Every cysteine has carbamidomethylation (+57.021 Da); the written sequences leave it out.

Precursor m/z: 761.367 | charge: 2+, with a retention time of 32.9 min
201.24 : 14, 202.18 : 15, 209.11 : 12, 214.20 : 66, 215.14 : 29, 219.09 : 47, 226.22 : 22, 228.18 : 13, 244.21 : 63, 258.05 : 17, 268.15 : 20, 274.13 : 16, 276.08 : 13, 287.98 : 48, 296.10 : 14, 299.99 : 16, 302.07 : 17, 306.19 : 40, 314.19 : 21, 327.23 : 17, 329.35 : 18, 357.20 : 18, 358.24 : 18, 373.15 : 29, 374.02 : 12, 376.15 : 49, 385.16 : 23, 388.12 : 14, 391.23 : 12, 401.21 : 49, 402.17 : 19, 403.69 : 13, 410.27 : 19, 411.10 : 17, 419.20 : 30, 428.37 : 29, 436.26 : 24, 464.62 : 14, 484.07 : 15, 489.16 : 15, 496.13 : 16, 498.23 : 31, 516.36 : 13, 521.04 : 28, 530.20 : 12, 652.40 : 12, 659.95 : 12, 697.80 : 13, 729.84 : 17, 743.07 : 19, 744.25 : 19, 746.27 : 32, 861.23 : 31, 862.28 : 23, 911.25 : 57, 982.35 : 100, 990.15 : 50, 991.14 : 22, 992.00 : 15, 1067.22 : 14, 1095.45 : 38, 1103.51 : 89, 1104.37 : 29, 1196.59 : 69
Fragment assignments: 376.15 y3 +SNR; 489.16 y4 +L; 746.27 y6 +EQ; 861.23 y7 +D; 990.15 y8 +E; 1103.51 y9 +L; 652.40 y11++ +SI; 219.09 b2 +AM[Oxidation]; 306.19 b3 +S; 419.20 b4 +I; 287.98 b3-H2O; 401.21 b4-H2O; 391.23 a4; 402.17 b4-H2O iso1; 991.14 y8 iso1; 1104.37 y9 iso1
Leading candidate: AM[Oxidation]SILEDEQLSNR, 99%
Mods: oxidation on M2; Elemental formula: C61H104N18O25S; Share of listed intensity explained: 33%; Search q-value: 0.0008; Organism: Bacillus subtilis; Measured neutral mass: 1520.719 Da; Order not shown by the fragments: A1-M2, E8-Q9, S11-R13

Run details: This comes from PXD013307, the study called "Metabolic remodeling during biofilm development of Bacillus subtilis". The sample material stems from Bacillus subtilis subsp. subtilis NCIB 3610 = ATCC 6051 = DSM 10. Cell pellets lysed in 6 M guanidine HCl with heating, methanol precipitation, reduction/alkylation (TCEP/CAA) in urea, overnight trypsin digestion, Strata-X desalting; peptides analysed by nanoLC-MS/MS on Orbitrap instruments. Digest: trypsin. The experiment used HCD for fragmentation. MS2 resolution: low (0.5 m/z tolerance).